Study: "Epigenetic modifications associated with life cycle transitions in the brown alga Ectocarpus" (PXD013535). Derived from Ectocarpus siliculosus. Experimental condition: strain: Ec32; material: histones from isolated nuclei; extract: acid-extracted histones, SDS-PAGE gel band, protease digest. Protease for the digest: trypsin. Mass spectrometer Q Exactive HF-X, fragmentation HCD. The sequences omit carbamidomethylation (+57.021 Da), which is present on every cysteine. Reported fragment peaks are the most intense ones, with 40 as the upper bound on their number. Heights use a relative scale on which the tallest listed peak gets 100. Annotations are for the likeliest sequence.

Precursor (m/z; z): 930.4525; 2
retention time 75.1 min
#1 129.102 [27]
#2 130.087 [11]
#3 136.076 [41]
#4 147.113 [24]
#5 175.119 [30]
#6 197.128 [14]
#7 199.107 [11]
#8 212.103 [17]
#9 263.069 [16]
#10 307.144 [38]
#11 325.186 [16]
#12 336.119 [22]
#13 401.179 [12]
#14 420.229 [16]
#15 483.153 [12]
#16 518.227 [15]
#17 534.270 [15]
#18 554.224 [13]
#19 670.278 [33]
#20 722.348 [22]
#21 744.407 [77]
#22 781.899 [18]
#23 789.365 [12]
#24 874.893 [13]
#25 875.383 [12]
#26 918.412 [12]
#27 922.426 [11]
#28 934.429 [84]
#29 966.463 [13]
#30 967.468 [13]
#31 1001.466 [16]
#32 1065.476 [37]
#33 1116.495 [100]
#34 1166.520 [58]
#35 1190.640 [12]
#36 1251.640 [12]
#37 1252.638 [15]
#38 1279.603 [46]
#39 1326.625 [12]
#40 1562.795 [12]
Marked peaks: 129.102 = y(1)-H2O; 130.087 = y(1)-NH3; 147.113 = y(1); 307.144 = y(2); 325.186 = int PLN; 401.179 = b(3); 420.229 = y(3); 534.270 = y(4); 670.278 = b(6); 744.407 = y(6); 1001.466 = b(9); 1116.495 = b(10); 1326.625 = b(12)
Best candidate: DREPGDFALDPLNLCK
Probability correct: 99%
Mods: only the fixed ones
Formula: C80H126N22O27S
Error: +1.1 ppm
Share of listed intensity explained: 40%
Protein: Light harvesting complex protein (LHCP30, D7FQJ9)
Order not fixed by the main ion series: D1-E3, P4-D6, F7-L9, P11-L12